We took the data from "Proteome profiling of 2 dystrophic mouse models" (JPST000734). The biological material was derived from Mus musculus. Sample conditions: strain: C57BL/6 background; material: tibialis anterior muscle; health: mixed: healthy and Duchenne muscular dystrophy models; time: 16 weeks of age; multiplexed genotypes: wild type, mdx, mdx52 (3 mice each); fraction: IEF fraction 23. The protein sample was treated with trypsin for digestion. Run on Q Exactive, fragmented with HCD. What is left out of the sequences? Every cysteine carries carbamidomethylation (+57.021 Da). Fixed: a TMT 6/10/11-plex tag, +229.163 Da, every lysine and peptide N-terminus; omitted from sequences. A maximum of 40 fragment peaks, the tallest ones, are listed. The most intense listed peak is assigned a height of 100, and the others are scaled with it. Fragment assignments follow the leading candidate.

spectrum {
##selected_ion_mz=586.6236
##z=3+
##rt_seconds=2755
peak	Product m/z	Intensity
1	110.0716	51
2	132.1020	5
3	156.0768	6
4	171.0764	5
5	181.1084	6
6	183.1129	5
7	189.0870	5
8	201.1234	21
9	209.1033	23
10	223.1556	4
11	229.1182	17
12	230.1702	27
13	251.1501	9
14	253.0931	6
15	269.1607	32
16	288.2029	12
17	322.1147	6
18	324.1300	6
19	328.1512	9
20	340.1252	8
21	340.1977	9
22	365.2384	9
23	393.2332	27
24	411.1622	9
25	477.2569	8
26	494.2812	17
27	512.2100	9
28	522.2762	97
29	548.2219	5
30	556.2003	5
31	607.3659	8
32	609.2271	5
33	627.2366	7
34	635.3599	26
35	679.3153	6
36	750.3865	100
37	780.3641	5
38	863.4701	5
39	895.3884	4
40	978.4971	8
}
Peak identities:
132.1020 → y1 +L
269.1607 → y2 +H
340.1977 → y3 +A
477.2569 → y4 +H
679.3153 → y6 +SD
780.3641 → y7 +T
895.3884 → y8 +D
393.2332 → b1 +Y
522.2762 → b2 +E
635.3599 → b3 +I
750.3865 → b4 +D
863.4701 → b5 +L
978.4971 → b6 +D
251.1501 → y2-H2O
365.2384 → a1
494.2812 → a2
607.3659 → a3
171.0764 → TS-H2O internal
181.1084 → HA-CO internal
189.0870 → TS internal
201.1234 → ID-CO internal
209.1033 → HA internal
229.1182 → ID internal
253.0931 → DH internal
322.1147 → SDH-H2O internal
324.1300 → DHA internal
340.1252 → SDH internal
411.1622 → SDHA internal
110.0716 → immonium H
230.1702 → cleaved tag
Likeliest peptide: YEIDLDTSDHAHL (very strong, 99%)
PTMs: only the fixed ones; Elemental formula: C74[13C]4H117N18[15N]O27; Monoisotopic mass: 1756.8471 Da; Bond coverage: 11 of 12; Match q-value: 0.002; Protein: ATP-dependent 6-phosphofructokinase, muscle type (Pfkm, P47857); Position in protein: 755-767; Peptide ends: one end was not made by the enzyme; Order taken from the database: S8-D9